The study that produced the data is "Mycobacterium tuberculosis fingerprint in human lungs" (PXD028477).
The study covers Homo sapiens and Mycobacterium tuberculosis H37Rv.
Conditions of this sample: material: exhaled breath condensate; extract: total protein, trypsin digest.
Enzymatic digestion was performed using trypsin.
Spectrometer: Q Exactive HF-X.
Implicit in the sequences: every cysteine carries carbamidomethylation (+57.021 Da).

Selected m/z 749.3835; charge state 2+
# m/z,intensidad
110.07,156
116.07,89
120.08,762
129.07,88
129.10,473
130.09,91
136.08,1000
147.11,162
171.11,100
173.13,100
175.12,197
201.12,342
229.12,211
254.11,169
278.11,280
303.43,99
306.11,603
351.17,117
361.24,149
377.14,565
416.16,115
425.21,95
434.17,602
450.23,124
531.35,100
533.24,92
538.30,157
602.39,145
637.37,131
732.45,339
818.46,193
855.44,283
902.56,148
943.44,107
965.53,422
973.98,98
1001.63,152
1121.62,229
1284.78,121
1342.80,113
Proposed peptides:
#1 [Formyl]-NYAGVFTDAGLTLK - fairly confident, 90%
Mods: formylation on the N-terminus | Elemental formula: C68H104N16O22 | Monoisotopic mass: 1496.7511 Da | Precursor mass error: +0.9 ppm | Bond coverage: 9 of 13 | Protein match: Complement C3 (C3, Q2UVX4) | Residues: 632-645
Fragment assignments:
* 147.11 = y1
* 361.24 = y3
* 531.35 = y5
* 602.39 = y6
* 818.46 = y8
* 965.53 = y9
* 1121.62 = y11
* 306.11 = b2
* 377.14 = b3
* 434.17 = b4
* 533.24 = b5
* 129.10 = y1-H2O
* 130.09 = y1-NH3
* 416.16 = b4-H2O
* 278.11 = a2
* 129.07 = internal AG
* 171.11 = internal GL
* 120.08 = imm F
* 136.08 = imm Y